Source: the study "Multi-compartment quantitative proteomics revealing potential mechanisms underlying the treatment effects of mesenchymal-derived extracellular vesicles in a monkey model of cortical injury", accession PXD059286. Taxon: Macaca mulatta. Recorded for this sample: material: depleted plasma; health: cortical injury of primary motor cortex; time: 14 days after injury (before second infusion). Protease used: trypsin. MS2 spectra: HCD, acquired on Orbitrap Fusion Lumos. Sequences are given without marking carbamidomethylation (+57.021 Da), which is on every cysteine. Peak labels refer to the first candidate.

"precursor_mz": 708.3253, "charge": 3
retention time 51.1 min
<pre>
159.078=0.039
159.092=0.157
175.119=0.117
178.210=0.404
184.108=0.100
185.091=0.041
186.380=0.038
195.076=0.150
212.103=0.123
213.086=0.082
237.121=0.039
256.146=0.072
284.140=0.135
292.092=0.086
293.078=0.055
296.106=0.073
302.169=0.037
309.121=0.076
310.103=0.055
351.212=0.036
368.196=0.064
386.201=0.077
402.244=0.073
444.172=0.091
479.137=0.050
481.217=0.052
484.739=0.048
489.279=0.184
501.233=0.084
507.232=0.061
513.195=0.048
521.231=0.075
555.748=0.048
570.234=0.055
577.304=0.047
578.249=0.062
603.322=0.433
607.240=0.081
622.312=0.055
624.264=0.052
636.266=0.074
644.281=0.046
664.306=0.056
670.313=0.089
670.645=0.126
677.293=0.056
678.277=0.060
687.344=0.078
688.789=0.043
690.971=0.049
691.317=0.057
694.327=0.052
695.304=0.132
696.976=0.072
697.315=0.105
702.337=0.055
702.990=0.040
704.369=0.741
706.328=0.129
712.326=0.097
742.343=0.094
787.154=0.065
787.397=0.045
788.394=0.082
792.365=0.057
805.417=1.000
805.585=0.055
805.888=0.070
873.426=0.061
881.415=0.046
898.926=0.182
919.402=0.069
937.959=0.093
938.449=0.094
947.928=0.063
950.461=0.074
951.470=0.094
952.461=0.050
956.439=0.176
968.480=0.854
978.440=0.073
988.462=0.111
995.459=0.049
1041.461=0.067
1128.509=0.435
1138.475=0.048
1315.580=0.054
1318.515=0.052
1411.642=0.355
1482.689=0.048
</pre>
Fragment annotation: 175.12 -> y1 +R | 402.24 -> y3 +QV | 489.28 -> y4 +S | 603.32 -> y5 +N | 704.37 -> y6 +T | 805.42 -> y7 +T | 968.48 -> y8 +Y | 484.74 -> y8++ | 1128.51 -> y9 +C | 1411.64 -> y11 +PW | 706.33 -> y11++ | 1482.69 -> y12 +A | 805.89 -> y13++ +K | 898.93 -> y15++ +GE | 956.44 -> y16++ +D | 670.31 -> y17+++ +P | 212.10 -> b2 +NP | 513.20 -> b5 +DGE | 712.33 -> b7 +KA | 995.46 -> b9 +PW | 578.25 -> b10++ +C | 687.34 -> y6-NH3 | 788.39 -> y7-NH3 | 950.46 -> y8-H2O | 555.75 -> y9-H2O++ | 697.32 -> y11-H2O++ | 947.93 -> y16-NH3++ | 195.08 -> b2-NH3 | 309.12 -> b3-H2O | 310.10 -> b3-NH3 | 624.26 -> b6-NH3 | 695.30 -> b7-NH3 | 978.44 -> b9-NH3 | 184.11 -> a2 | 185.09 -> PD-CO internal | 213.09 -> PD internal | 256.15 -> PW-CO internal | 284.14 -> PW internal | 386.20 -> GEKA internal | 444.17 -> PWC internal | 159.09 -> imm(W) | 670.65 -> y17+++ iso1
Sequence: NPDGEKAPWCYTTNSQVR (99%)
Modifications: only the fixed ones
Formula: C90H135N27O31S
Calculated mass: 2121.9538 Da
Error: +0.1 ppm
Explained intensity: 69%
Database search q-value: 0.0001
Protein: Plasminogen (PLG, P12545)
Location: 326-343
Species: Macaca mulatta
Observed mass: 2121.954 Da